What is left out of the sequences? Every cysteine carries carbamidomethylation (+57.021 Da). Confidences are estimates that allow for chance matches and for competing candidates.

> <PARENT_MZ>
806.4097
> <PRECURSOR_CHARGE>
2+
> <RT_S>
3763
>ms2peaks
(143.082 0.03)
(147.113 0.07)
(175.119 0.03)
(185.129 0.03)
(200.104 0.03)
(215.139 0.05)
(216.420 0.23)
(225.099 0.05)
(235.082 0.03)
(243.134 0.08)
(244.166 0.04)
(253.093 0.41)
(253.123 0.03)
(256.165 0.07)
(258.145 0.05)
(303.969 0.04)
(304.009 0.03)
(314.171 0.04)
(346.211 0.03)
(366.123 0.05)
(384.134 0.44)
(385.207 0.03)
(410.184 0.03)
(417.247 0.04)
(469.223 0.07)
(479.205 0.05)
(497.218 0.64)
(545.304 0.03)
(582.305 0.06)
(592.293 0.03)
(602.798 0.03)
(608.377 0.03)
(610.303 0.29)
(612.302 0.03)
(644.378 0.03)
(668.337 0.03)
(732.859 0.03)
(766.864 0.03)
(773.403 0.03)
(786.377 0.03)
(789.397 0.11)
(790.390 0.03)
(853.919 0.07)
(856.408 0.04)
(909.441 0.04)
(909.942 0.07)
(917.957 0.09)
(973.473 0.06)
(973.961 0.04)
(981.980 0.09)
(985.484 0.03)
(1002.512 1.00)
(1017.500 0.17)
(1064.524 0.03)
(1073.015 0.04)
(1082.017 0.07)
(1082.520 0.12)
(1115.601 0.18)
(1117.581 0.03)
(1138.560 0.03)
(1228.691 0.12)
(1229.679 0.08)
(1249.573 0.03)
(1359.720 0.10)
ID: DHMLIPVSNSELEK
Estimated probability: 90%
Close rivals: nothing close
Mods: none | Chemical formula: C69H114N18O24S | Calculated mass: 1610.7974 Da | Share of listed intensity explained: 63% | Bond coverage: 5 of 13 | Protein match: N(G),N(G)-dimethylarginine dimethylaminohydrolase 1 (DDAH1, P56965) | Location: 254-267 | Protein's organism: Bos taurus | Observed mass: 1610.805 Da
Labelled peaks:
y1 147.113
y9 1002.512
y10 1115.601
y11 1228.691
y12 1359.720
b2 253.093
b3 384.134
b4 497.218
b5 610.303
y2-H2O 258.145
y9-NH3 985.484
b2-H2O 235.082
b3-H2O 366.123
b4-H2O 479.205
b5-H2O 592.293
a2 225.099
a4 469.223
a5 582.305
internal EL-CO 215.139
internal EL 243.134

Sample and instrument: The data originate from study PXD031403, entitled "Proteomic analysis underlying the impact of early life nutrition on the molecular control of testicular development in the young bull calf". The sample was prepared from Bos taurus. Sample details: material: testes parenchyma. Enzyme used for proteolysis: trypsin. For these measurements the instrument was Q Exactive and fragmentation was done by HCD.